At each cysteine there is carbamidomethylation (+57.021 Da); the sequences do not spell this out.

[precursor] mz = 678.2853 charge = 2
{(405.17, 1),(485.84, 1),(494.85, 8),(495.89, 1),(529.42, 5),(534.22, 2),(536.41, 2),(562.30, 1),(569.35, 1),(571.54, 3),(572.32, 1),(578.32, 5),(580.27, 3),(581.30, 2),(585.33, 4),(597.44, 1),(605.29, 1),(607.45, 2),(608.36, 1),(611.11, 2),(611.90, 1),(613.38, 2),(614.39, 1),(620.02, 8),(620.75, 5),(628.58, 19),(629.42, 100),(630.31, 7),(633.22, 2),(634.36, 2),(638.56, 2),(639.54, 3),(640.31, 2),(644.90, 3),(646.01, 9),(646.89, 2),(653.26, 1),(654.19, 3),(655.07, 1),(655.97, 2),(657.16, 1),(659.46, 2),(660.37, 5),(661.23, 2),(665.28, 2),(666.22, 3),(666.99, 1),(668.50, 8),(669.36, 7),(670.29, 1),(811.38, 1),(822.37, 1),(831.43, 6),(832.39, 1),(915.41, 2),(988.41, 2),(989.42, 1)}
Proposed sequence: QFEEDSQSEEK
Est. probability: 90%
Molecular formula: C55H82N14O26; Precursor mass error: +2.6 ppm; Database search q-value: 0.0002; Source protein: Centrosomal protein of 70 kDa (Cep70, Q6IQY5); Location: 253-263; Neutral mass: 1354.556 Da; Stretches of unproven order: Q1-E4, D5-S6, Q7-K11
Peak annotations:
534.22 b4
620.02 y5

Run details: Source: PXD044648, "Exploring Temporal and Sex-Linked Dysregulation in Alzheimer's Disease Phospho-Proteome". Species: Mus musculus. The sample: material: hippocampus; time: 9 months of age; extract: TiO2-enriched phosphopeptides. Digest: trypsin. Fragmentation: CID; instrument: LTQ Orbitrap Elite. The fragment scans are low resolution (about ±0.5 m/z).